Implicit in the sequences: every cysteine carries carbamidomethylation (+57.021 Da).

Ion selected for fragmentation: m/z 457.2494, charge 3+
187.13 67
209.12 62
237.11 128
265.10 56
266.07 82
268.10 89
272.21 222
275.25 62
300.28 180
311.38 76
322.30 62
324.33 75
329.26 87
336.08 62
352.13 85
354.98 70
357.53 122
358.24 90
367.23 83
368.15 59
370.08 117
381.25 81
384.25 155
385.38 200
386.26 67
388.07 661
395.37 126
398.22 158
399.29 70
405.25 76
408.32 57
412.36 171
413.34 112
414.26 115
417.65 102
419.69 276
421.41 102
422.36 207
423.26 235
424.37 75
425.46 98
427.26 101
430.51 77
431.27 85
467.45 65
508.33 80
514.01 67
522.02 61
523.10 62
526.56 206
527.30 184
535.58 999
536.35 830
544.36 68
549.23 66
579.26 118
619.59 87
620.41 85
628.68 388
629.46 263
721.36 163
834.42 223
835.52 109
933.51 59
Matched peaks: {"y2": 265.10, "y3": 412.36, "y4": 549.23, "y4++": 275.25, "y6": 721.36, "y7": 834.42, "y7++": 417.65, "y8": 933.51, "y8++": 467.45, "y9++": 535.58, "y10++": 628.68, "b2": 300.28, "b9-H2O++": 544.36, "a2": 272.21, "a4": 508.33, "y7 M+1": 835.52}
Best hit: IWHVIGDHFNK[+4.0251]
ID confidence: 0.99
Mods: a SILAC label on K11 | Elemental formula: C65H88[2H]4N18O15 | Theoretical neutral mass: 1368.7241 Da | Intensity explained: 32% | Cleavages seen: 8 of 10 | Organism: Homo sapiens | Observed mass: 1368.726 Da

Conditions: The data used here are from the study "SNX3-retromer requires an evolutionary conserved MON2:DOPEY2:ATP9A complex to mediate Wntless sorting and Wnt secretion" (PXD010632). Sampled organism(s): Homo sapiens. Conditions of this sample: strain: RPE-1; material: cell lysate; extract: GFP nanotrap immunoprecipitation; silac channels: GFP (light), GFP-SNX3 (medium), GFP-SNX12 (heavy). Cleaved with trypsin. How were the spectra acquired? On LTQ Orbitrap Velos, using CID. Fragments were measured at unit resolution, so match them within 0.5 m/z.